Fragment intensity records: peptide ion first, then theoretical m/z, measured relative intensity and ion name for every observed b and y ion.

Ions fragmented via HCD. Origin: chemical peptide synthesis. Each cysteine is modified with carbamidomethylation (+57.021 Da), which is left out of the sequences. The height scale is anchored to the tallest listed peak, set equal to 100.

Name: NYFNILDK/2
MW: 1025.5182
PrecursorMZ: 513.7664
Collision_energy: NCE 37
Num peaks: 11
147.113 51 y1
262.140 69 y2
278.114 18 b2
375.224 100 y3
425.182 25 b3
488.308 35 y4
539.225 1 b4
602.351 50 y5
652.309 1 b5
749.419 61 y6
912.483 5 y7

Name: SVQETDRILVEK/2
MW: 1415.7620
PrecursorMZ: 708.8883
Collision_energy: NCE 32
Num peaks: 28
147.113 82 y1
187.108 48 b2
276.155 82 y2
315.166 27 b3
375.224 47 y3
408.696 10 b7^2
444.209 7 b4
465.238 15 b8^2
487.287 2 y8^2
488.308 20 y4
521.780 7 b9^2
545.257 2 b5
551.809 5 y9^2
571.314 2 b10^2
601.392 5 y5
615.838 77 y10^2
660.284 2 b6
665.372 20 y11^2
757.493 29 y6
816.385 36 b7
872.520 15 y7
929.469 49 b8
973.568 53 y8
1042.553 90 b9
1102.610 81 y9
1141.621 100 b10
1230.669 75 y10
1270.664 68 b11

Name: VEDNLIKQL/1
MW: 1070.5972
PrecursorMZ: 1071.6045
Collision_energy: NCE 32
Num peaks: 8
229.118 9 b2
260.160 15 y2
388.255 91 y3
458.188 48 b4
501.340 15 y4
571.272 100 b5
684.356 26 b6
940.510 50 b8

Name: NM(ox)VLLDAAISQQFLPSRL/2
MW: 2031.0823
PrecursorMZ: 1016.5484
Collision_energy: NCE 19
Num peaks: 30
262.086 9 b2
288.203 2 y2
361.154 12 b3
375.235 2 y3
472.288 100 y4
474.238 13 b4
585.372 16 y5
587.322 7 b5
702.349 6 b6
732.440 6 y6
773.386 5 b7
844.423 13 b8
860.499 7 y7
951.001 3 b17^2
957.507 14 b9
988.557 7 y8
1044.539 4 b10
1075.589 28 y9
1172.598 2 b11
1188.674 11 y10
1259.711 9 y11
1300.657 4 b12
1330.748 7 y12
1445.775 12 y13
1447.725 10 b13
1558.859 8 y14
1560.809 26 b14
1671.943 5 y15
1744.894 1 b16
1771.011 2 y16

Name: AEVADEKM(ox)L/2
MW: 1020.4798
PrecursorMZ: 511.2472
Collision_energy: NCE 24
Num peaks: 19
132.102 5 y1
201.087 100 b2
279.137 6 y2
300.155 40 b3
361.673 1 y6^2
371.193 11 b4
407.232 6 y3
411.207 40 y7^2
445.700 6 b8^2
475.729 3 y8^2
486.219 4 b5
536.275 13 y4
615.262 5 b6
651.302 48 y5
722.339 97 y6
743.357 10 b7
821.407 90 y7
890.392 10 b8
950.450 2 y8